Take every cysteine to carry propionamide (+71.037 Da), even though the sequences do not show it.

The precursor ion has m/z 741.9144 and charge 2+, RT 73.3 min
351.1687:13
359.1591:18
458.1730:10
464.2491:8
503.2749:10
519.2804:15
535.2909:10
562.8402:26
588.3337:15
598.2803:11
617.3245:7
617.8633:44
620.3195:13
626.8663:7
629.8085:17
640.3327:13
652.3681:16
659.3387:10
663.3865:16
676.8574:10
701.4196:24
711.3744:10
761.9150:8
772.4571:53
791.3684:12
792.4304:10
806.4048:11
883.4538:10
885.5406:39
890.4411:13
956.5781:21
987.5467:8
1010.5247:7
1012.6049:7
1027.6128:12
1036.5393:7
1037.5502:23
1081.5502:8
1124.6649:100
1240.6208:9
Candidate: TEQPAALALDLVNK (secure, 99%)
Theoretical neutral mass: 1481.8090 Da
Bond coverage: 9 of 13
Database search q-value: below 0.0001
Protein: Low-density lipoprotein receptor-related protein 1B (LRP1B, Q9NZR2)
Protein positions: 369-382
Protein's organism: Homo sapiens
Observed mass: 1481.814 Da
Order taken from the database: T1-E2, L11-K14
Identified fragments:
351.1687:13 (n/a)
359.1591:18 (b3)
458.1730:10 (n/a)
464.2491:8 (n/a)
503.2749:10 (n/a)
519.2804:15 (n/a)
535.2909:10 (n/a)
562.8402:26 (y11^2+)
588.3337:15 (y5)
598.2803:11 (b6)
617.3245:7 (n/a)
617.8633:44 (y12-H2O^2+)
620.3195:13 (n/a)
626.8663:7 (y12^2+)
629.8085:17 (n/a)
640.3327:13 (n/a)
652.3681:16 (n/a)
659.3387:10 (n/a)
663.3865:16 (n/a)
676.8574:10 (n/a)
701.4196:24 (y6)
711.3744:10 (b7)
761.9150:8 (n/a)
772.4571:53 (y7)
791.3684:12 (n/a)
792.4304:10 (n/a)
806.4048:11 (n/a)
883.4538:10 (n/a)
885.5406:39 (y8)
890.4411:13 (n/a)
956.5781:21 (y9)
987.5467:8 (n/a)
1010.5247:7 (b10)
1012.6049:7 (n/a)
1027.6128:12 (y10)
1036.5393:7 (n/a)
1037.5502:23 (n/a)
1081.5502:8 (n/a)
1124.6649:100 (y11)
1240.6208:9 (n/a)

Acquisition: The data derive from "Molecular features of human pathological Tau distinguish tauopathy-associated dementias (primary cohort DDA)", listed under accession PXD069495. Origin (species): Homo sapiens. Digestion protease: trypsin. What were the spectra measured on? timsTOF Pro.